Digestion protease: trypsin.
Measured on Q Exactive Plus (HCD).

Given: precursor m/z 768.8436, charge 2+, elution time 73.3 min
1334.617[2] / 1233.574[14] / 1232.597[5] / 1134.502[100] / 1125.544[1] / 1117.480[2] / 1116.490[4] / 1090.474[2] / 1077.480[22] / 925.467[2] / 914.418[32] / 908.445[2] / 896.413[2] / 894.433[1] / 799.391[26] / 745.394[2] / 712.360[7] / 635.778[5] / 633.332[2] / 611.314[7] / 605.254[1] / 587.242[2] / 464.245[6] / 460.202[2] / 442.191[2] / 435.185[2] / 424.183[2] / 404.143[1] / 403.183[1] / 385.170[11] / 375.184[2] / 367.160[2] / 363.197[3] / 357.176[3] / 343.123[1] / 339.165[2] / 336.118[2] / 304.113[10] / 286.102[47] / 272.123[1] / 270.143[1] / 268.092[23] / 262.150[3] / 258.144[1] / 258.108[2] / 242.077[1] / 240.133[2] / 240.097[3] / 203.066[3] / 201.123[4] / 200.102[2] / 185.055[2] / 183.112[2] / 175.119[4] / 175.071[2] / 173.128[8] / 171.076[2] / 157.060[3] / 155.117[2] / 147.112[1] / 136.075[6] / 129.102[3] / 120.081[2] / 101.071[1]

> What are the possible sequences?
- DSTVGYDSTFTTSR (99%)

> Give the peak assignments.
175.119 is y1 | 262.150 is y2 | 363.197 is y3 | 464.245 is y4 | 611.314 is y5 | 712.360 is y6 | 799.391 is y7 | 914.418 is y8 | 1077.480 is y9 | 1134.502 is y10 | 1233.574 is y11 | 1334.617 is y12 | 203.066 is b2 | 304.113 is b3 | 403.183 is b4 | 460.202 is b5 | 896.413 is y8-H2O | 1116.490 is y10-H2O | 1117.480 is y10-NH3 | 185.055 is b2-H2O | 286.102 is b3-H2O | 385.170 is b4-H2O | 442.191 is b5-H2O | 605.254 is b6-H2O | 175.071 is a2 | 375.184 is a4 | 173.128 is internal TV-CO | 183.112 is internal TV-H2O | 201.123 is internal TV | 240.133 is internal TVG-H2O | 258.144 is internal TVG | 336.118 is internal GYD | 435.185 is internal VGYD | 120.081 is Imm-F | 136.075 is Imm-Y

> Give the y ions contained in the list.
y1, y2, y3, y4, y5, y6, y7, y8, y9, y10, y11 and y12.